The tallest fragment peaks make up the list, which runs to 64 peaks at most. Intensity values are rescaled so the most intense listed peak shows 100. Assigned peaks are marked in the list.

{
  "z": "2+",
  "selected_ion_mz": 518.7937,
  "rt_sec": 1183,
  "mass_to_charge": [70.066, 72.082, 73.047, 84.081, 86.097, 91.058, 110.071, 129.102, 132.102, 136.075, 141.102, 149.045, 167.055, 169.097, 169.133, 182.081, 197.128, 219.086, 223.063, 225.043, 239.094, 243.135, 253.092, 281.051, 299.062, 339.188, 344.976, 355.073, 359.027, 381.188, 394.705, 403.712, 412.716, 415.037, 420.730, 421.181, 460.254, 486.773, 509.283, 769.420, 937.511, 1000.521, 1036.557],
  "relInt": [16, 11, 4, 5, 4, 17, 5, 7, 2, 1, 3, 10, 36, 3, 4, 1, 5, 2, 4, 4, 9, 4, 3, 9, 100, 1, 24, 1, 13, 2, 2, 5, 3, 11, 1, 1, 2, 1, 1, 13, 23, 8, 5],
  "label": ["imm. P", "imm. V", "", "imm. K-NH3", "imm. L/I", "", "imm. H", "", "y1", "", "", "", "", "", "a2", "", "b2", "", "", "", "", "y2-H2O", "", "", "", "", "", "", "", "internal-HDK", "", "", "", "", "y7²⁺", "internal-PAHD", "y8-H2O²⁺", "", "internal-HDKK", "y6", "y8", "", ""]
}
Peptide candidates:
  VPAHDKKEL	95%
Modifications: none
Formula: C46H77N13O14
Calculated monoisotopic mass: 1035.5713 Da
Precursor mass error: +1.5 ppm
Backbone bonds with an ion: 4 of 8
Protein match: Regulator of G-protein signaling 12 (RGS12, O14924)
Location: 754-762
Observed mass: 1035.573 Da

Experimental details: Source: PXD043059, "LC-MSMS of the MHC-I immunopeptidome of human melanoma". The sample derives from Homo sapiens. Sample details: extract: MHC class I immunoprecipitated peptides. Digestion enzyme: none used. Spectra were acquired on orbitrap.